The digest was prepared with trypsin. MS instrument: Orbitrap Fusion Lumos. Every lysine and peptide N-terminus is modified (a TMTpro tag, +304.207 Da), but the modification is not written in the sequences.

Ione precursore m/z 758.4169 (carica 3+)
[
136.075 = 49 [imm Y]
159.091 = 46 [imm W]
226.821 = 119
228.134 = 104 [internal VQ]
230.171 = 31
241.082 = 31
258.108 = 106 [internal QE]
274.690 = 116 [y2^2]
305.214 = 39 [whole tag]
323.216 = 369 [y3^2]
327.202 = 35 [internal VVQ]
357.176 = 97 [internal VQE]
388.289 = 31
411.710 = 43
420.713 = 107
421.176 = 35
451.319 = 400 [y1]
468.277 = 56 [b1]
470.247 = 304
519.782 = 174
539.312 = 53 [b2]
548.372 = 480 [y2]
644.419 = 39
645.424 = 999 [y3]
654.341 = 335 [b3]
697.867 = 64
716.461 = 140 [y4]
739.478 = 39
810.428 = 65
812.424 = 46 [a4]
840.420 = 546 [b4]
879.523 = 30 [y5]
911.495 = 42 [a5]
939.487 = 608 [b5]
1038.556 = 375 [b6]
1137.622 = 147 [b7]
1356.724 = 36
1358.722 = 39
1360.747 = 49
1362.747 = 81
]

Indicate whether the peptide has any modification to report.
None.

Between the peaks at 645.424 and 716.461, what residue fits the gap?
They sit 71.037 apart, and that matches alanine (A) (residue mass 71.037).

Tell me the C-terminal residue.
K (lysine).

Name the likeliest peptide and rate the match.
1. YADWVVVQEYAPPK: 99%

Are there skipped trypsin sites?
None.

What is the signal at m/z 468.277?
The ion observed at m/z 468.277 is b1. It represents the first residue (Y), charge 1+.